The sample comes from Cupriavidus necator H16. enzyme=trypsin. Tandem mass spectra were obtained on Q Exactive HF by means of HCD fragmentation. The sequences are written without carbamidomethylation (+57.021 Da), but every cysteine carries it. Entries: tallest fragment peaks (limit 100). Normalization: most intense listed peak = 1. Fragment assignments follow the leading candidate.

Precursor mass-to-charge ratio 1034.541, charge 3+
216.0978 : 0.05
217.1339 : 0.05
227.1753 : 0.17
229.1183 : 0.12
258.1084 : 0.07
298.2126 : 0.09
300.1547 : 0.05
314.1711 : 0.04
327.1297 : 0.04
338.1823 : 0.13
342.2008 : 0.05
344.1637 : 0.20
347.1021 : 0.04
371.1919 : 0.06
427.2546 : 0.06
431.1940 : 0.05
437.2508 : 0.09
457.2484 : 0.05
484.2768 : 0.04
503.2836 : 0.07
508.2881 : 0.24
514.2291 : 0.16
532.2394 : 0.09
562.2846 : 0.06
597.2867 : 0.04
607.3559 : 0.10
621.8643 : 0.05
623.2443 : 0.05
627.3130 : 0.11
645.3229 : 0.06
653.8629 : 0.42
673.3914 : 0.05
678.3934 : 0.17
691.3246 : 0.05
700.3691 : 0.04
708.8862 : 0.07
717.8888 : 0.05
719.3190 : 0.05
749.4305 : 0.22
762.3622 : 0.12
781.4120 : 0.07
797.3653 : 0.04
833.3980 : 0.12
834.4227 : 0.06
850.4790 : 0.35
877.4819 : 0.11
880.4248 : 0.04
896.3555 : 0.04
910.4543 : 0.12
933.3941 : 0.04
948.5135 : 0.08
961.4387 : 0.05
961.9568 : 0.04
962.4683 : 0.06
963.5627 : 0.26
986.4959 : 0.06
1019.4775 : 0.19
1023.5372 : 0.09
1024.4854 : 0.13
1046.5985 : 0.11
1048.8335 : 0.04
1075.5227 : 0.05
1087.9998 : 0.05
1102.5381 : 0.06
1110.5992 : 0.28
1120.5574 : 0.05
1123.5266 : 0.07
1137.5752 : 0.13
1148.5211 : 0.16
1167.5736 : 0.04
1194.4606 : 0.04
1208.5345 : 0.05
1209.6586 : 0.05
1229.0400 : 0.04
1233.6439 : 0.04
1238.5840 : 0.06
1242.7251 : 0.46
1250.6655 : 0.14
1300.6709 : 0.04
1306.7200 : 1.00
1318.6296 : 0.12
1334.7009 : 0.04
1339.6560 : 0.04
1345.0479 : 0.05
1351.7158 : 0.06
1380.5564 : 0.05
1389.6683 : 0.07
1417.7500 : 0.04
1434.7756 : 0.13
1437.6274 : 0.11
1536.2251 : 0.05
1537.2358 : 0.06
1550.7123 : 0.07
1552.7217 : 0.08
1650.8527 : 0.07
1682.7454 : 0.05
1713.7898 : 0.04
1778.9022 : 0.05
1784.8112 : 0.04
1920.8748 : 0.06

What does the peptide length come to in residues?
It contains 29 residues.

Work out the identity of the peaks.
338.1823 [y2 +YR], 437.2508 [y3 +V], 508.2881 [y4 +A], 607.3559 [y5 +V], 678.3934 [y6 +A], 749.4305 [y7 +A], 850.4790 [y8 +T], 963.5627 [y9 +L], 1110.5992 [y10 +M(ox)], 1209.6586 [y11 +V], 1306.7200 [y12 +P], 653.8629 [y12 2+], 1434.7756 [y13 +Q], 717.8888 [y13 2+], 227.1753 [b2 +LI], 298.2126 [b3 +A], 427.2546 [b4 +E], 484.2768 [b5 +G], 781.4120 [b8 +PAE], 910.4543 [b9 +E], 1023.5372 [b10 +L], 1137.5752 [b11 +N], 1250.6655 [b12 +L], 1351.7158 [b13 +T], 1046.5985 [y10-CH4SO], 1242.7251 [y12-CH4SO], 621.8643 [y12-CH4SO 2+], 1417.7500 [y13-NH3], 708.8862 [y13-H2O 2+], 1300.6709 [y24-H2O 2+], 1120.5574 [b11-NH3], 1233.6439 [b12-NH3], 216.0978 [int. TN], 258.1084 [int. AEG], 314.1711 [int. IAE], 344.1637 [int. PVM(ox)], 371.1919 [int. IAEG], 457.2484 [int. PVM(ox)L]

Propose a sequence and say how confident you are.
LIAEGPAEELNLTTNTQPVM(ox)LTAAVAVYR
Confidence: almost certain